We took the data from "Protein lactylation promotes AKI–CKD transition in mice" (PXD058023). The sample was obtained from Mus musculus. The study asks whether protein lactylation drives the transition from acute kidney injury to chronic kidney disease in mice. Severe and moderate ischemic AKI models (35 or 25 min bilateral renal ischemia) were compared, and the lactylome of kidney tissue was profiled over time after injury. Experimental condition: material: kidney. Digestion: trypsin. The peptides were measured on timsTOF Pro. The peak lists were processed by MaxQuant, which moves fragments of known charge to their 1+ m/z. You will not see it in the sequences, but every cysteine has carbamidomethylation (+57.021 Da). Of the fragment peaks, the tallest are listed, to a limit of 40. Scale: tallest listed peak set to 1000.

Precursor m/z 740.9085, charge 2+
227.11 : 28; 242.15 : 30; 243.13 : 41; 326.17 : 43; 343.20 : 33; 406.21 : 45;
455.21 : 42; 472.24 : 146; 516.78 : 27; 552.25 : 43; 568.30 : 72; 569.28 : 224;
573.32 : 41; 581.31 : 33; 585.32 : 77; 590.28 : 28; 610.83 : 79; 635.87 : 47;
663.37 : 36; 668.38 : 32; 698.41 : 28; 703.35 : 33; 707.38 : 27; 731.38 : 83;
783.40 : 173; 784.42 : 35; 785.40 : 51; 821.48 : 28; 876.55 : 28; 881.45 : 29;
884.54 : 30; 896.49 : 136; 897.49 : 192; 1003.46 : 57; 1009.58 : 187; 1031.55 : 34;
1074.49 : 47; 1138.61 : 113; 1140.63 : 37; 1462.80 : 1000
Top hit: QTLEILK(hib)YMQK
Probability correct: 90%
Other possibilities: none close
Calculated monoisotopic mass: 1479.8007 Da; Bonds covered: 6 of 10; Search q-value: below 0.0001; Observed mass: 1479.802 Da; Residues the ladder does not order: Q1-L3, M9-K11
Matched peaks:
- 406.21: y3 +MQK
- 569.28: y4 +Y
- 783.40: y5 +K(hib)
- 896.49: y6 +L
- 1009.58: y7 +I
- 1138.61: y8 +E
- 343.20: b3 +QTL
- 472.24: b4 +E
- 585.32: b5 +I
- 698.41: b6 +L
- 552.25: y4-NH3
- 326.17: b3-NH3
- 455.21: b4-NH3
- 568.30: b5-NH3